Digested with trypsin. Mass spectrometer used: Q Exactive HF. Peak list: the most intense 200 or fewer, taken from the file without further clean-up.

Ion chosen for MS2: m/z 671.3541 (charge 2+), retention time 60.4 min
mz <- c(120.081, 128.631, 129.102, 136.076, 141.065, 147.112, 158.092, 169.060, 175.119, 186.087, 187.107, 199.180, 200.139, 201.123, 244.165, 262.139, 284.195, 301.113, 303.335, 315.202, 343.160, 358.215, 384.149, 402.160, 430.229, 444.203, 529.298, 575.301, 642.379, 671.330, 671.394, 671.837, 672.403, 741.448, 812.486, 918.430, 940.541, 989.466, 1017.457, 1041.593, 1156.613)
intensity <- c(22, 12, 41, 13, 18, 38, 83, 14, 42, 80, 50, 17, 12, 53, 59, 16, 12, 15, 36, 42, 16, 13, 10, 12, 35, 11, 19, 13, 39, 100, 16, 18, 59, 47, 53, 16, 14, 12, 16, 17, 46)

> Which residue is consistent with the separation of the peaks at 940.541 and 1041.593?
Spacing 101.052 -> threonine (T), residue mass 101.048.

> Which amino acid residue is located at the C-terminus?
Lysine, i.e. K.

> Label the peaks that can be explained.
y1 147.112
y2 244.165
y3 315.202
y4 430.229
y5 529.298
y6 642.379
y7 741.448
y8 812.486
y9 940.541
y10 1041.593
y11 1156.613
b2 186.087
b3 301.113
b4 402.160
y1-18 129.102
b2-17 169.060
b4-18 384.149
a2 158.092
int AVL 284.195

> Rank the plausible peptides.
NADTQAVLVN[+0.9840]APK, high, 99%

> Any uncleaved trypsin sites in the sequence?
No site was missed.

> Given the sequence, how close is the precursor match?
0.0 ppm, based on a calculated m/z of 671.3541.

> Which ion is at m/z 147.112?
What appears at m/z 147.112 is y1, namely the last residue (K), charge 1+.

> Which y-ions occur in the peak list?
y1, y2, y3, y4, y5, y6, y7, y8, y9, y10 and y11.